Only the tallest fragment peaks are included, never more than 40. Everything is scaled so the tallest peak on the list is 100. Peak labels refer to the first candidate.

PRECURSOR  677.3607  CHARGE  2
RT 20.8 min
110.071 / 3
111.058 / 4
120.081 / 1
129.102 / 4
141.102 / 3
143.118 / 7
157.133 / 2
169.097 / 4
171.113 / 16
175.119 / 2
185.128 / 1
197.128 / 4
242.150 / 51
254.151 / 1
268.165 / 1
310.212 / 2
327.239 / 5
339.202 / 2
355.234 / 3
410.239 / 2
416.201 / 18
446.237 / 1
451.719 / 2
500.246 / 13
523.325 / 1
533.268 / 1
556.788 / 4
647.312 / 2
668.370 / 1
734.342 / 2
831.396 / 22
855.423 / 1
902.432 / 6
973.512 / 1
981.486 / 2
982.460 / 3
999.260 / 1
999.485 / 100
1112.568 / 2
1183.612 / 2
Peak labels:
* 175.119 = y1 +R
* 446.237 = y4 +SPS
* 533.268 = y5 +S
* 647.312 = y6 +N
* 734.342 = y7 +S
* 831.396 = y8 +P
* 416.201 = y8++
* 902.432 = y9 +A
* 451.719 = y9++
* 999.485 = y10 +P
* 500.246 = y10++
* 1112.568 = y11 +L
* 556.788 = y11++
* 1183.612 = y12 +A
* 171.113 = b2 +GI
* 242.150 = b3 +A
* 355.234 = b4 +L
* 523.325 = b6 +PA
* 982.460 = y10-NH3
* 143.118 = a2
* 327.239 = a4
* 141.102 = int PA-CO
* 157.133 = int IA-CO
* 169.097 = int PA
* 185.128 = int IA
Candidate peptides:
1. GIALPAPSNSSPSR - 99%
Mods: none
Chemical formula: C57H96N18O20
Mass error: +1.5 ppm
Cleavages seen: 10 of 13
Protein match: AsmA-like C-terminal domain-containing protein (Amuc_1639, B2UM15)
Taxon: Akkermansia muciniphila
Precursor neutral mass: 1352.707 Da
Order taken from the database: G1-I2, S11-S13

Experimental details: The sample comes from Akkermansia muciniphila ATCC BAA-835. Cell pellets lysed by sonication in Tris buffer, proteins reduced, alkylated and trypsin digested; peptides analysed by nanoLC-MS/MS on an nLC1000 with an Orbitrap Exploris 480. Sample details: strain: MucT (ATCC BAA-835); material: cells; medium: basal medium; treatment: vehicle control; time: 12 h. The peptides result from digestion with trypsin. Instrument: Orbitrap Exploris 480, HCD.